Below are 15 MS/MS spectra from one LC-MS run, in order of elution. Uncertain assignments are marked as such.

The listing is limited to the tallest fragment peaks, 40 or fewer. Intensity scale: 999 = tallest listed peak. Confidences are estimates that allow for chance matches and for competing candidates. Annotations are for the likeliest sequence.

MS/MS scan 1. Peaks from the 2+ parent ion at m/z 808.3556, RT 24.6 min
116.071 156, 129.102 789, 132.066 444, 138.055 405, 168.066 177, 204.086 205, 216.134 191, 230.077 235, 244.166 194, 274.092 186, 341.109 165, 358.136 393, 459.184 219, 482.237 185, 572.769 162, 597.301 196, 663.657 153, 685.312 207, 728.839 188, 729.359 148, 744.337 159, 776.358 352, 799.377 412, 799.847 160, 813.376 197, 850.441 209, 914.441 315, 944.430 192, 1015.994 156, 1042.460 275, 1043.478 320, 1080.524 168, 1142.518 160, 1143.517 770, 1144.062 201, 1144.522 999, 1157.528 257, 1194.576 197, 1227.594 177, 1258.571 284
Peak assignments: y1 +P (116.071); y2 +K (244.166); y5 +HES (597.301); y6 +M(ox) (744.337); y8 +GI (914.441); y9 +E (1043.478); y10 +N (1157.528); y11 +T (1258.571); b2 +ND (230.077); b3 +Q (358.136); b4 +T (459.184); y8-CH4SO (850.441); y11-CH4SO (1194.576); y12-NH3 2+ (685.312); b3-NH3 (341.109); p-CH4SO 2+ (776.358); p-NH3 2+ (799.847); internal-HESK (482.237)
Top candidate: NDQTNEGIM(ox)HESKP
Match probability: 0.99
Molecular formula: C64H102N20O27S; Backbone bonds with an ion: 9 of 13

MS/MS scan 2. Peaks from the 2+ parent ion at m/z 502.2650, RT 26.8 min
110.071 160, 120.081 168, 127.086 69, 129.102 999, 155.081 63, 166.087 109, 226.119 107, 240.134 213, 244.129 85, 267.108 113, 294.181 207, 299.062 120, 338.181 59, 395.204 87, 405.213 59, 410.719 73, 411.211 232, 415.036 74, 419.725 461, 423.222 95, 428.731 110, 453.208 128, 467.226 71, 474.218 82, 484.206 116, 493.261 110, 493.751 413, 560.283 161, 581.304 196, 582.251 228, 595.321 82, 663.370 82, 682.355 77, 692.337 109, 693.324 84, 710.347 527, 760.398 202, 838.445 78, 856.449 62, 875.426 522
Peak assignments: y1 +F (166.087); y2 +K (294.181); y3 +E (423.222); y4 +H (560.283); y6 +SL (760.398); y7 +D (875.426); b2 +KD (244.129); b5 +SLH (581.304); b6 +E (710.347); b7 +K (838.445); b7 2+ (419.725); y3-H2O (405.213); b2-H2O (226.119); b6-H2O (692.337); b6-NH3 (693.324); b7-H2O 2+ (410.719); b7-NH3 2+ (411.211); a6 (682.355); p-H2O 2+ (493.261); p-NH3 2+ (493.751); internal-HE (267.108); internal-SLH (338.181); internal-HEK (395.204); internal-DSLH (453.208); internal-SLHE (467.226); immonium H (110.071); immonium F (120.081)
Top candidate: KDSLHEKF
Match probability: 0.99
Molecular formula: C45H70N12O14; Backbone bonds with an ion: 6 of 7

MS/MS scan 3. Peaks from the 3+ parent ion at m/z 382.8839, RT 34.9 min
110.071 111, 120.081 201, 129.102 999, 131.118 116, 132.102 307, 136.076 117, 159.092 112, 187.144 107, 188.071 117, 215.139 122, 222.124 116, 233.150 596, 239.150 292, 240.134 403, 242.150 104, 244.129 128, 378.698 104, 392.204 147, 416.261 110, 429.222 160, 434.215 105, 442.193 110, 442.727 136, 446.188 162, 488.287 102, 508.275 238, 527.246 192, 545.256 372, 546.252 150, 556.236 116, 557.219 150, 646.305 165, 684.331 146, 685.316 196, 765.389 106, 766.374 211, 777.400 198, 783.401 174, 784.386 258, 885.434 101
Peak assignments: y1 +L (132.102); y2 +T (233.150); y7 (777.400); b2 +IQ (242.150); b9 2+ (508.275); y2-H2O (215.139)
Top candidate: IQKSDDKVTL
Match probability: 0.90
Molecular formula: C49H87N13O18; Backbone bonds with an ion: 4 of 9

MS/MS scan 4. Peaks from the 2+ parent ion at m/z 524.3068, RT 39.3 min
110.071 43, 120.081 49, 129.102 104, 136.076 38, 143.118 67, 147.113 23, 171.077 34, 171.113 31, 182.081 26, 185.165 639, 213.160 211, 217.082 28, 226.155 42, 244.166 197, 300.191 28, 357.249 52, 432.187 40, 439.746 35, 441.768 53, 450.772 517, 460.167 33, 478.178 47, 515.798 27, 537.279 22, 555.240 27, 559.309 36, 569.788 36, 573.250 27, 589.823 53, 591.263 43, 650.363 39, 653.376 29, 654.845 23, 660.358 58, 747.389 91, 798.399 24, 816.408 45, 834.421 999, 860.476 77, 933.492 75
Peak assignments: y4 (537.279); y5 +L (650.363); b2 +AV (171.113); b8 2+ (441.768); y7-NH3 (860.476); a2 (143.118); p-NH3 2+ (515.798); immonium F (120.081)
Top candidate: AVARLSQRF
Match probability: 0.90
Molecular formula: C46H78N16O12; Backbone bonds with an ion: 4 of 8
Apparently also in the isolation window: LVSSTSDLPK/2 at m/z 523.79, with y1 (147.113); b2 (213.160); y2 (244.166); b3 (300.191); y3 (357.249); y5 (559.309); y6 (660.358); y7 (747.389); y8 (834.421); y9 (933.492)

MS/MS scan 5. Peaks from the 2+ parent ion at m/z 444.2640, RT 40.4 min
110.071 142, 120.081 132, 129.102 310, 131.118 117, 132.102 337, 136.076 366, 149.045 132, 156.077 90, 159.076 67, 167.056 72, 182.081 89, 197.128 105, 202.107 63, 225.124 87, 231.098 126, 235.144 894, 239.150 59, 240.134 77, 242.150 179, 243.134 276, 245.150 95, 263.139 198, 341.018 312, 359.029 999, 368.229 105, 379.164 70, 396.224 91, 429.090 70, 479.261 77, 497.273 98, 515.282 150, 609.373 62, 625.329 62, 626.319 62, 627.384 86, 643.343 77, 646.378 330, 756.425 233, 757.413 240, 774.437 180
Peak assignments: y1 +L (132.102); y6 (646.378); y7 +Q (774.437); b2 +LQ (242.150); b6 (627.384); b7 +E (756.425); y2-H2O (243.134); y7-NH3 (757.413); b2-NH3 (225.124); b6-H2O (609.373)
Top candidate: LQGKLSEL
Match probability: 0.55
Lower-ranked matches: IQKGVTEL, 0.30

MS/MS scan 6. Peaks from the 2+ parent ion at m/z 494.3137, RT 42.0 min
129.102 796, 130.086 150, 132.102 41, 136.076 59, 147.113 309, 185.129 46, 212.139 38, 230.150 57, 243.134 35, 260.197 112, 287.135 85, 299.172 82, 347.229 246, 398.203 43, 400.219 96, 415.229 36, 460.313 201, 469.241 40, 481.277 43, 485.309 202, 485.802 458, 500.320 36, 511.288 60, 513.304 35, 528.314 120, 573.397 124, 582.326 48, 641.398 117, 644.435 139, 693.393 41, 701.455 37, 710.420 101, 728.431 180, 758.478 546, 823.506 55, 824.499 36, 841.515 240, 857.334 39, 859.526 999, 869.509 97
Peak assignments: y1 +L (132.102); y2 +K (260.197); y3 +S (347.229); y4 +L (460.313); y8 (859.526); b5 (528.314); b6 +L (641.398); b7 +S (728.431); y8-H2O (841.515); b5-NH3 (511.288); b7-H2O (710.420); a5 (500.320); p-H2O 2+ (485.309); p-NH3 2+ (485.802); internal-IA (185.129); internal-ASQ (287.135); internal-IASQ (400.219)
Top candidate: KIASQLSKL
Match probability: 0.98
Molecular formula: C44H82N12O13; Backbone bonds with an ion: 5 of 8

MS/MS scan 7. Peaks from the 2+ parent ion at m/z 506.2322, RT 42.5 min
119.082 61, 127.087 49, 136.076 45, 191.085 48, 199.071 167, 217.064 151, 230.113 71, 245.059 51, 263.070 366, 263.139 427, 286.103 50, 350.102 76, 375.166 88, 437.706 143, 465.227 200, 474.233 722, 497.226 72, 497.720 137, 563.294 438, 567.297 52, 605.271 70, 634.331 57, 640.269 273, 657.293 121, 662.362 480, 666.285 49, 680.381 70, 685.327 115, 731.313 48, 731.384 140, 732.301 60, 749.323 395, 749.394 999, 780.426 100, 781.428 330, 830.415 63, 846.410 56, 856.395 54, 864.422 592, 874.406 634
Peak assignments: y2 +PF (263.139); y5 +RSG (563.294); y6 +V (662.362); y7 +S (749.394); y8 +D (864.422); b2 +M(ox)D (263.070); b3 +S (350.102); b5 +VR (605.271); b7 +SG (749.323); b7 2+ (375.166); y7-H2O (731.384); y8-H2O (846.410); b2-CH4SO (199.071); b2-H2O (245.059); b3-CH4SO (286.103); b7-CH4SO (685.327); b7-H2O (731.313); b7-NH3 (732.301); p-CH4SO 2+ (474.233); p-H2O 2+ (497.226); p-NH3 2+ (497.720)
Top candidate: M(ox)DSVRSGPF
Match probability: 0.99
Molecular formula: C42H66N12O15S; Backbone bonds with an ion: 6 of 8

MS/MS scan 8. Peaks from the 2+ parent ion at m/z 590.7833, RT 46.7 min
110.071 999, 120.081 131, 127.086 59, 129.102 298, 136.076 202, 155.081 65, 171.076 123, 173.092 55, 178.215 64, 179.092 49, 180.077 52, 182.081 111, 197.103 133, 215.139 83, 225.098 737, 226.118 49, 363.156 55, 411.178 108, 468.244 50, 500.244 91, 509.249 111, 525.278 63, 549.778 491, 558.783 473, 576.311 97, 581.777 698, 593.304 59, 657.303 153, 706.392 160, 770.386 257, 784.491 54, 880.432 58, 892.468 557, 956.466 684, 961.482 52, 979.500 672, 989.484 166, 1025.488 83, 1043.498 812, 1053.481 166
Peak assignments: y1 +Y (182.081); y5 (657.303); y6 +L (770.386); y7 +W (956.466); y8 +S (1043.498); b2 +HS (225.098); b3 +W (411.178); b8 2+ (500.244); y5-CH4SO (593.304); y6-CH4SO (706.392); y7-CH4SO (892.468); y8-CH4SO (979.500); y8-H2O (1025.488); a2 (197.103); p-CH4SO 2+ (558.783); p-H2O 2+ (581.777); internal-LT (215.139); immonium H (110.071); immonium Y (136.076)
Top candidate: HSWLTRAM(ox)Y
Match probability: 0.99
Molecular formula: C53H77N15O14S; Backbone bonds with an ion: 5 of 8

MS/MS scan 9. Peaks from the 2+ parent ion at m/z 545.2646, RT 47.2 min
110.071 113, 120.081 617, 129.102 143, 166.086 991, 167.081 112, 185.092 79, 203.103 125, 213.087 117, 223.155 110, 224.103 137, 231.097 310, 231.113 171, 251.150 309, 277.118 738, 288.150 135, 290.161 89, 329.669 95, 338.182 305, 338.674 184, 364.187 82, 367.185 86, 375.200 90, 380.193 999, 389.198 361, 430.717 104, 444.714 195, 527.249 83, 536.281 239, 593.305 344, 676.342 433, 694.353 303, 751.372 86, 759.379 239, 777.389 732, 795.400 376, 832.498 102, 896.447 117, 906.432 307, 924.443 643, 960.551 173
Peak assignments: y1 +F (166.086); b2 +HL (251.150); b3 +S (338.182); b5 +PT (536.281); b6 +G (593.305); b7 +T (694.353); b8 +T (795.400); b9 +E (924.443); y2-H2O (277.118); b6-H2O 2+ (288.150); b7-H2O (676.342); b7-H2O 2+ (338.674); b8-H2O (777.389); b8-H2O 2+ (389.198); b9-H2O (906.432); a2 (223.155); a9 (896.447); internal-SP-H2O (167.081); internal-SP (185.092); internal-TT (203.103); internal-TE-H2O (213.087); internal-TE (231.097); immonium H (110.071); immonium F (120.081)
Top candidate: HLSPTGTTEF
Match probability: 0.99
Molecular formula: C48H72N12O17; Backbone bonds with an ion: 7 of 9

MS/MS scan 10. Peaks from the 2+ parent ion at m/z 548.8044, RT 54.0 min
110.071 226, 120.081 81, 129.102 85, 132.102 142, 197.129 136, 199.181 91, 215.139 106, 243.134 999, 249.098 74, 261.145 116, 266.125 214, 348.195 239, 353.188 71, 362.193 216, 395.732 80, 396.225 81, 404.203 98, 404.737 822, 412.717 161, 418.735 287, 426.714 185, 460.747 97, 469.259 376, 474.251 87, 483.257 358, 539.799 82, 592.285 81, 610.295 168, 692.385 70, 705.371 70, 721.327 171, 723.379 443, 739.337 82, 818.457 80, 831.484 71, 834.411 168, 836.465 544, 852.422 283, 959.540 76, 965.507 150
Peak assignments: y1 +L (132.102); y2 +E (261.145); y7 (831.484); y8 +Q (959.540); b2 +HQ (266.125); b5 +KSE (610.295); b6 +L (723.379); b6 2+ (362.193); b7 +L (836.465); b7 2+ (418.735); b8 +E (965.507); b8 2+ (483.257); y2-H2O (243.134); b2-NH3 (249.098); b5-H2O (592.285); b6-H2O (705.371); b6-H2O 2+ (353.188); b7-H2O (818.457); b8-H2O 2+ (474.251); p-H2O 2+ (539.799); immonium H (110.071)
Top candidate: HQKSELLEL
Match probability: 0.99
Molecular formula: C48H81N13O16; Backbone bonds with an ion: 6 of 8

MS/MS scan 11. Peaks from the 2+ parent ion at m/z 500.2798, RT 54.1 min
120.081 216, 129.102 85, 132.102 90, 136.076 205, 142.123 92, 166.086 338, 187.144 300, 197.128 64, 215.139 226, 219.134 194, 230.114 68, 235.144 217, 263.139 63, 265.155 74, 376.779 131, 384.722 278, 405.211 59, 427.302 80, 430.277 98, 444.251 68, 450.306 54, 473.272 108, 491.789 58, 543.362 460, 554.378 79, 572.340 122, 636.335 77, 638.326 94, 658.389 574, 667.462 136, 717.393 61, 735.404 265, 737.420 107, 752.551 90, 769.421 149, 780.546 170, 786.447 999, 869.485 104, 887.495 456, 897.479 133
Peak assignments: y1 +F (166.086); y2 +V (265.155); y7 (737.420); b2 +YV (263.139); b6 (636.335); b7 +V (735.404); b7-H2O (717.393); a2 (235.144); immonium F (120.081); immonium Y (136.076)
Top candidate: YVSKSAVVF
Match probability: 0.99
Molecular formula: C48H74N10O13; Backbone bonds with an ion: 4 of 8

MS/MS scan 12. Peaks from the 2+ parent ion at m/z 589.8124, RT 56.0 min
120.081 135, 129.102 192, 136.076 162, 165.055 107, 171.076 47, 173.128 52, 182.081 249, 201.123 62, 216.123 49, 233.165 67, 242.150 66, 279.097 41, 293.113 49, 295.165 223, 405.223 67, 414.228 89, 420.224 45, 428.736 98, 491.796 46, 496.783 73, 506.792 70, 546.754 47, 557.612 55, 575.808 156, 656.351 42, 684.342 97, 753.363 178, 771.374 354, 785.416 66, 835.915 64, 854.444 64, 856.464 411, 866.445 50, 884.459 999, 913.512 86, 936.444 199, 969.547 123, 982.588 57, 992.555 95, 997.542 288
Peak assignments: y1 +Y (182.081); y2 +L (295.165); b6 (684.342); b7 +S (771.374); b8 +I (884.459); b9 +L (997.542); b7-H2O (753.363); b8-H2O (866.445); a6 (656.351); a8 (856.464); a9 (969.547); internal-SI-CO (173.128); internal-SI (201.123); immonium Y (136.076)
Top candidate: GQNREVSILY
Match probability: 0.90
Molecular formula: C51H83N15O17; Backbone bonds with an ion: 4 of 9

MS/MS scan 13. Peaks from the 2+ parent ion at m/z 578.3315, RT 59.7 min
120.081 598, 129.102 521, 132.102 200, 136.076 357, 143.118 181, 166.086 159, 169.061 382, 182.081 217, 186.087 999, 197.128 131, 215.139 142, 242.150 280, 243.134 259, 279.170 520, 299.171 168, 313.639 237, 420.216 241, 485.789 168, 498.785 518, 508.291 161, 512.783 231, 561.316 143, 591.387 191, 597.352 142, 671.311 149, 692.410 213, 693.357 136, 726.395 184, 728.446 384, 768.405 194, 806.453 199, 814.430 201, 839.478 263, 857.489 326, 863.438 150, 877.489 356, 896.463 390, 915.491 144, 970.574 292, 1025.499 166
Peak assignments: y1 +L (132.102); y2 +F (279.170); y5 +KLA (591.387); y6 +H (728.446); y7 +E (857.489); y8 +I (970.574); y8 2+ (485.789); b2 +GQ (186.087); b3 +I (299.171); b7 (806.453); b8 +A (877.489); b9 2+ +F (512.783); y7-H2O (839.478); b2-NH3 (169.061); internal-IE-CO (215.139); internal-QI (242.150); internal-IE (243.134); internal-IEHK (508.291); immonium F (120.081)
Top candidate: GQIEHKLAFL
Match probability: 0.99
Molecular formula: C54H86N14O14; Backbone bonds with an ion: 7 of 9

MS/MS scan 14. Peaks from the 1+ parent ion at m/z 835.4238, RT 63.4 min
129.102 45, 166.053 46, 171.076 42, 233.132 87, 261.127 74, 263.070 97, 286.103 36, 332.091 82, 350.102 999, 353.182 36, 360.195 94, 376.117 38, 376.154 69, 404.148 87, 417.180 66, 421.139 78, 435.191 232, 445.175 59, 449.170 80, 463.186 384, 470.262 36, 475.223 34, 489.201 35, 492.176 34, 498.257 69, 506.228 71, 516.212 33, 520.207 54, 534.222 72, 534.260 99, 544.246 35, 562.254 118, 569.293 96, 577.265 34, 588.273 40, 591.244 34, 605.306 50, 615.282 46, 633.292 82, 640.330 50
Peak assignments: b3 +SDM(ox) (350.102); b4 +I (463.186); b5 +V (562.254); b6 +A (633.292); b3-CH4SO (286.103); b4-H2O (445.175); b5-CH4SO (498.257); b5-H2O (544.246); b6-CH4SO (569.293); b6-H2O (615.282); b7-CH4SO (640.330); a4 (435.191); a5 (534.260); internal-M(ox)I-CO (233.132); internal-M(ox)I (261.127); internal-DM(ox) (263.070); internal-M(ox)IV (360.195); internal-DM(ox)I (376.154); internal-DM(ox)IV (475.223)
Top candidate: SDM(ox)IVAAI
Match probability: 0.98
Molecular formula: C35H62N8O13S; Backbone bonds with an ion: 4 of 7

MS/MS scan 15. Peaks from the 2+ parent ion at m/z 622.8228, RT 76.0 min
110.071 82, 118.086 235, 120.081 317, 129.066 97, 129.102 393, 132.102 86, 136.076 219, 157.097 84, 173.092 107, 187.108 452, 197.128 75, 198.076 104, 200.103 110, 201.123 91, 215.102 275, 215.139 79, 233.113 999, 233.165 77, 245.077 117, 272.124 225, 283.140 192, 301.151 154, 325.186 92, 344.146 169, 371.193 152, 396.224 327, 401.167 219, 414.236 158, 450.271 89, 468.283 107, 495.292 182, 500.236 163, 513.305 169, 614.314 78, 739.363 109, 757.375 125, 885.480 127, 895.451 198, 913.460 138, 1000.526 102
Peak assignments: y1 +V (118.086); y2 +D (233.113); b2 +GA (129.066); b3 +A (200.103); b4 +T (301.151); b5 +L (414.236); b6 +V (513.305); b8 +DE (757.375); b10 +VG (913.460); y2-H2O (215.102); y4-H2O (371.193); b4-H2O (283.140); b5-H2O (396.224); b6-H2O (495.292); b8-H2O (739.363); b10-H2O (895.451); p-NH3 2+ (614.314); internal-VG-CO (129.102); internal-VG (157.097); internal-AT (173.092); internal-TL-H2O (197.128); internal-TL (215.139); internal-DE (245.077); internal-GVD (272.124); internal-VDE (344.146); internal-DEVG (401.167)
Top candidate: GAATLVDEVGVDV
Match probability: 0.99
Molecular formula: C53H89N13O21; Backbone bonds with an ion: 9 of 12

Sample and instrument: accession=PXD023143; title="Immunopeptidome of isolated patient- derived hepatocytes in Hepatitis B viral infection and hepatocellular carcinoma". Sample source (organism): Homo sapiens. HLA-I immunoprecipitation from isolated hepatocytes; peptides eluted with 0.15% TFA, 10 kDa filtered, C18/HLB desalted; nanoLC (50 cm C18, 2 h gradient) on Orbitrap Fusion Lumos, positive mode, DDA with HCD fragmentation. Experimental condition: extract: HLA-I bound peptides (immunoprecipitation). Undigested sample; no protease applied. Precursors were fragmented using HCD; instrument: Orbitrap Fusion Lumos.